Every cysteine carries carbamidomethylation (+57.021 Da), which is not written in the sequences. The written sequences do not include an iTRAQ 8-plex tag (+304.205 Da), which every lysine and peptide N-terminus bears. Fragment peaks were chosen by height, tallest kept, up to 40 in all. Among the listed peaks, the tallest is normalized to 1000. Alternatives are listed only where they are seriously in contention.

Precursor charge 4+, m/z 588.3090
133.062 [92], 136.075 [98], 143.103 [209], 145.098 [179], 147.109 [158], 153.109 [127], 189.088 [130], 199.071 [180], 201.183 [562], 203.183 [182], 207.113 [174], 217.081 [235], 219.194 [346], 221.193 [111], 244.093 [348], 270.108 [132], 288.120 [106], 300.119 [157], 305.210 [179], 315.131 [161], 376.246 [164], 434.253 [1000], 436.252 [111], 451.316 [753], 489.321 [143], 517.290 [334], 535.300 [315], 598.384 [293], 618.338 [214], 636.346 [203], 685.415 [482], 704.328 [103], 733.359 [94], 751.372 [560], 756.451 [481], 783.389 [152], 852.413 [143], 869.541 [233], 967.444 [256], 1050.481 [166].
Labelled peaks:
mz,ion
451.316,y1+ +K
598.384,y2+ +F
685.415,y3+ +S
756.451,y4+ +A
869.541,y5+ +I
434.253,b1+ +E
535.300,b2+ +T
636.346,b3+ +T
751.372,b4+ +D
852.413,b5+ +T
967.444,b6+ +D
517.290,b2-H2O+
618.338,b3-H2O+
733.359,b4-H2O+
1050.481,b7-H2O+
199.071,int. TD-H2O
217.081,int. TD
244.093,int. DQ
270.108,int. DTA-H2O
288.120,int. DTA
315.131,int. ADQ
305.210,intact tag
Proposed sequence: ETTDTDTADQVIASFK (almost certain)
PTMs: only the fixed ones | Chemical formula: C87[13C]14H164N24[15N]2O37 | Calculated mass: 2349.2161 Da | Precursor error: -3.9 ppm | Matched intensity: 68% | Backbone bonds with an ion: 11 of 15 | Source protein: Alpha-actinin-4 (Actn4, P57780) | Residues: 839-854 | Taxon: Mus musculus | Residues the ladder does not order: T7-V11

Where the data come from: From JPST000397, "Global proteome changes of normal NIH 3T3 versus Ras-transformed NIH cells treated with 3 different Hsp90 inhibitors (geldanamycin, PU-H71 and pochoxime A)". The specimen is from Mus musculus. Conditions of this sample: material: cultured fibroblast cells; time: 24 h treatment; medium: DMEM with 10% fetal bovine serum; mixed in run: normal NIH-3T3 and Ras-transformed NIH-3T3 cells treated with vehicle (DMSO), geldanamycin, PU-H71 or pochoxime A. Digestion: trypsin. Instrument = TripleTOF 5600.